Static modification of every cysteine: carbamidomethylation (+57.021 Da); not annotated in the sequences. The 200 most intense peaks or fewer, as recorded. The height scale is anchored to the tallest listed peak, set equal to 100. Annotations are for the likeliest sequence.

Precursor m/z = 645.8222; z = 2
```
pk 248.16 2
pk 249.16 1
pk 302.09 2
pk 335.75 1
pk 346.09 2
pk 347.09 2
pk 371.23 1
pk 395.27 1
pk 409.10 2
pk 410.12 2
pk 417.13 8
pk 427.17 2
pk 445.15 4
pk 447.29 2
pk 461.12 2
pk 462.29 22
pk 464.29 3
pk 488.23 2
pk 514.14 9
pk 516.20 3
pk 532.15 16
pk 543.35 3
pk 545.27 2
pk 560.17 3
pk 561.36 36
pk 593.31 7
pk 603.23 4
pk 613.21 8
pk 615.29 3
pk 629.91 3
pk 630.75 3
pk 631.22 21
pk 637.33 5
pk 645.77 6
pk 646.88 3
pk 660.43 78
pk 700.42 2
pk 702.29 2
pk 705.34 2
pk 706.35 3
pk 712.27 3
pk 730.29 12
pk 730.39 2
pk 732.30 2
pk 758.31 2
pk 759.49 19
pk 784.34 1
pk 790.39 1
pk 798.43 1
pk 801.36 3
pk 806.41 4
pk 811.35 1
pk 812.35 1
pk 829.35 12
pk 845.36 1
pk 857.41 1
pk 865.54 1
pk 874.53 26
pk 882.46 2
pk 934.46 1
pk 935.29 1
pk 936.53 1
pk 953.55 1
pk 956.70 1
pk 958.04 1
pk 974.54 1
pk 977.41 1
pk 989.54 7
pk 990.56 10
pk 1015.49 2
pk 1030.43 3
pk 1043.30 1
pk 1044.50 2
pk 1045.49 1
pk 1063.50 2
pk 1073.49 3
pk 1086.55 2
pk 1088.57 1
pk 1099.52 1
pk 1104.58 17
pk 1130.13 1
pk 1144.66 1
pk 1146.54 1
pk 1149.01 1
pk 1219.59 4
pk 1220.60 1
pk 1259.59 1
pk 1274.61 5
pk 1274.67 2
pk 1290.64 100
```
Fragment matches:
parent 1290.64
y(5) 660.43
y(4) 561.36
y(7) 874.53
y(3) 462.29
b(6) 631.22
y(6) 759.49
y(9) 1104.58
b(5) 532.15
b(7) 730.29
b(8) 829.35
b(5)-H2O 514.14
b(4) 417.13
b(6)-H2O 613.21
y(8) 989.54
internal-DDDV 445.15
y(10) 1219.59
y(4)-H2O 543.35
a(8) 801.36
b(7)-H2O 712.27
internal-DDDD 461.12
y(9)-H2O 1086.55
a(7) 702.29
b(3) 302.09
y(2) 248.16
b(8)-H2O 811.35
y(10) M+1 1220.60
Candidate sequences:
1) ADDDDVVVK(+86.04)TK (confidence 90%)
Mods: hydroxyisobutyrylation on K9 | Formula: C54H91N13O23 | Monoisotopic mass: 1289.6351 Da | Error: -4.0 ppm | Bonds covered: 9 of 10 | Taxon: Mus musculus | Measured neutral mass: 1289.630 Da | Order not fixed by the main ion series: T10-K11

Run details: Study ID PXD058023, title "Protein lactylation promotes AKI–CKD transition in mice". Sample species: Mus musculus. The sample: material: kidney. Proteolysis was carried out with trypsin. Recorded on timsTOF Pro. Processing: isotope clusters collapsed and converted to charge 1; other peaks left as measured.